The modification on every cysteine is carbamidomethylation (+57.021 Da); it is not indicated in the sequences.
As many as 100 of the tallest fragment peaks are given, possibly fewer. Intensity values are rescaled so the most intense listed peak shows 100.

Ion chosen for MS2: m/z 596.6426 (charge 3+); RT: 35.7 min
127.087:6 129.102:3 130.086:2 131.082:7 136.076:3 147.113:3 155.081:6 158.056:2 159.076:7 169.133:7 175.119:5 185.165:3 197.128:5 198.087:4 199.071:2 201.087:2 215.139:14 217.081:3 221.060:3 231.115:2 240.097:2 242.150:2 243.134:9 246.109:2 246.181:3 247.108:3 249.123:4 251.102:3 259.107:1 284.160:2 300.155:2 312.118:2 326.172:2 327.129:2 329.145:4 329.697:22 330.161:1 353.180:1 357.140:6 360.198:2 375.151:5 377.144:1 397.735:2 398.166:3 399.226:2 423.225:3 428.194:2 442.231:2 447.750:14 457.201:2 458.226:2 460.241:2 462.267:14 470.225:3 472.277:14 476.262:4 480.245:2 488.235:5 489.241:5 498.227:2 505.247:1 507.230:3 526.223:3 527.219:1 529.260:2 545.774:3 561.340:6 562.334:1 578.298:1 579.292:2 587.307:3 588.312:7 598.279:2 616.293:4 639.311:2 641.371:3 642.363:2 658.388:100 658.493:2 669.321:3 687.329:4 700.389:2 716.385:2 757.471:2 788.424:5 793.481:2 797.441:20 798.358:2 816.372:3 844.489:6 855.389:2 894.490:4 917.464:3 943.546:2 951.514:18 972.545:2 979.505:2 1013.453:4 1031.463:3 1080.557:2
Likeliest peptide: SASEIQAEQSVPVSSLR
Conf.: 0.99
Mods: none
Calculated mass: 1786.9061 Da
Mass error: -0.1 ppm
Explained intensity: 51%
Cleavages seen: 13 of 16
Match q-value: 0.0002
Residues the ladder does not order: S1-A2, S14-L16
Fragment assignments:
a2+ 131.082
b2+ 159.076
internal-VP-CO 169.133
y1+ 175.119
internal-VP 197.128
internal-SE-H2O 199.071
internal-AE 201.087
internal-SE 217.081
internal-IQ 242.150
b3+ 246.109
internal-SVP 284.160
internal-QAE 329.145
y6++ 329.697
b4-H2O+ 357.140
b4+ 375.151
internal-EIQA 442.231
internal-QAEQ 457.201
internal-SEIQ 458.226
a5+ 460.241
y4+ 462.267
b5-H2O+ 470.225
b5+ 488.235
y5+ 561.340
y11-NH3++ 578.298
b6-H2O+ 598.279
b6+ 616.293
y6+ 658.388
b7-H2O+ 669.321
b7+ 687.329
b8-H2O+ 798.358
b8+ 816.372
y8+ 844.489
y9+ 972.545
b10-H2O+ 1013.453
b10+ 1031.463
Probable second peptide in the scan: LEGPPLDPEVK/2 at m/z 597.32, with y1+ 147.113, b2+ 243.134, y2+ 246.181, b3+ 300.155, y4+ 472.277, y5+ 587.307, y6+ 700.389, y7+ 797.441, y8+ 894.490, y9+ 951.514, y10+ 1080.557

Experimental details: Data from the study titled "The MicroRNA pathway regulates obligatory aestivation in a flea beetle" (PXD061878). The sample derives from Psylliodes chrysocephalus. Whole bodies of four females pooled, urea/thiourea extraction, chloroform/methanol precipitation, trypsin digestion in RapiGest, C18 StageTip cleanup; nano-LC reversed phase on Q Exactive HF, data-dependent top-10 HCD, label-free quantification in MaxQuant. The sample: material: whole body, adult females (pool of 4). The proteins underwent trypsin digestion. Fragmentation mode: HCD.